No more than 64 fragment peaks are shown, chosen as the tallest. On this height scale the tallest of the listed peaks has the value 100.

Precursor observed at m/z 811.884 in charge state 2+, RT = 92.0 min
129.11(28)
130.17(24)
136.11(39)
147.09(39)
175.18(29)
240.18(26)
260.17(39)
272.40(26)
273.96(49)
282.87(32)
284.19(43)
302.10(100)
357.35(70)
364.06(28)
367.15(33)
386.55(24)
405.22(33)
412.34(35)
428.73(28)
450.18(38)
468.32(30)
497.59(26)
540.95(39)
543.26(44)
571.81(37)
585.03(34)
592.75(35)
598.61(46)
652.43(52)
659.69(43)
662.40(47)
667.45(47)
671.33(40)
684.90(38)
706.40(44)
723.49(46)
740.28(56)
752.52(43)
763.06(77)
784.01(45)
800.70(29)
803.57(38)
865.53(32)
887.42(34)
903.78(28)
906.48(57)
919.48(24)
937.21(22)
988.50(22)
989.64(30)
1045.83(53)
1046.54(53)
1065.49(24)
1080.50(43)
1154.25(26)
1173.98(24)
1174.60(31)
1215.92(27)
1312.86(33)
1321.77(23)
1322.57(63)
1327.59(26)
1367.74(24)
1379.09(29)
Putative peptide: DWFEGTFGASLQHK (very high, 99%)
PTMs: none | Explained intensity: 19% | Backbone bonds with an ion: 8 of 13 | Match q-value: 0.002 | Source protein: Alkylglycerone-phosphate synthase (agps, Q7ZVJ9) | Residues the ladder does not order: D1-W2, E4-G5, G8-L11
Ion assignments:
y_1-H2O+	129.11
y_1+	147.09
a_2+	273.96
y_2+	284.19
b_2+	302.10
y_3+	412.34
y_7+	740.28
y_8+	887.42
y_9+	988.50
y_11+	1174.60
y_12+	1321.77

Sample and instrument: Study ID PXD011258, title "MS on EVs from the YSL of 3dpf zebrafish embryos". The sample was taken from Danio rerio. Conditions of this sample: material: extracellular vesicles. Digestion was done with trypsin. Data were collected with HCD fragmentation on LTQ Orbitrap. Fragment masses are of low resolution, good to about 0.5 m/z.